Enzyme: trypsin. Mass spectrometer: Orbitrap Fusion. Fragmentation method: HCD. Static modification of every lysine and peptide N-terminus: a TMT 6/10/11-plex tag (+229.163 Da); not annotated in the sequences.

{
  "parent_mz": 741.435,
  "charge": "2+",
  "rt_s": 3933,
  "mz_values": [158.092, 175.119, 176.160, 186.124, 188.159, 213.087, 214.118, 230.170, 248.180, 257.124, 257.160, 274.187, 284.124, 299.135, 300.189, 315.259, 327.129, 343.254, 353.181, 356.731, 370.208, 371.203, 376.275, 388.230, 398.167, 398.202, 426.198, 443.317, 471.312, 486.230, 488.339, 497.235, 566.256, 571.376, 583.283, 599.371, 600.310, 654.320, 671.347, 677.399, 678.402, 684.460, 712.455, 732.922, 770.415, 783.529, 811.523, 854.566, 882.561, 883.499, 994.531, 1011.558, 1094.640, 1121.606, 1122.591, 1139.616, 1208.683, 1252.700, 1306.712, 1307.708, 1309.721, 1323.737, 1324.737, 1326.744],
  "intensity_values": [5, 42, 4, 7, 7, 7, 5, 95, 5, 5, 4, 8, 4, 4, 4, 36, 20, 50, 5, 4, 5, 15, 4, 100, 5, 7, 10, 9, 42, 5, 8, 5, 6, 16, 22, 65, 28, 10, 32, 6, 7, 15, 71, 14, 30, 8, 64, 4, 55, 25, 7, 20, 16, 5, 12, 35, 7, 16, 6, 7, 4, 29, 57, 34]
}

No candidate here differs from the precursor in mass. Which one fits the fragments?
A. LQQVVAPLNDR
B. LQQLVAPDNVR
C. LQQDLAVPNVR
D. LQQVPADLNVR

The peptide is LQQLVAPDNVR (B). b and y ions matched to peaks: 7 for A, 17 for B, 11 for C and 11 for D.

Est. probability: 0.99
Ion assignments:
158.09	y1-NH3
175.12	y1
186.12	internal NV-CO
213.09	internal PD
214.12	internal NV
230.17	whole tag
257.12	internal QQ
257.16	y2-NH3
274.19	y2
284.12	internal APD
315.26	a1
327.13	internal PDN
343.25	b1
370.21	internal QQL
371.20	y3-NH3
388.23	y3
398.17	internal APDN
426.20	internal PDNV
443.32	a2
471.31	b2
486.23	y4-NH3
571.38	a3
583.28	y5-NH3
599.37	b3
600.31	y5
654.32	y6-NH3
671.35	y6
684.46	a4
712.46	b4
732.92	p-NH3^2
770.42	y7
783.53	a5
811.52	b5
854.57	a6
882.56	b6
883.50	y8
994.53	y9-NH3
1011.56	y9
1094.64	b8
1121.61	y10-H2O
1122.59	y10-NH3
1139.62	y10
1208.68	b9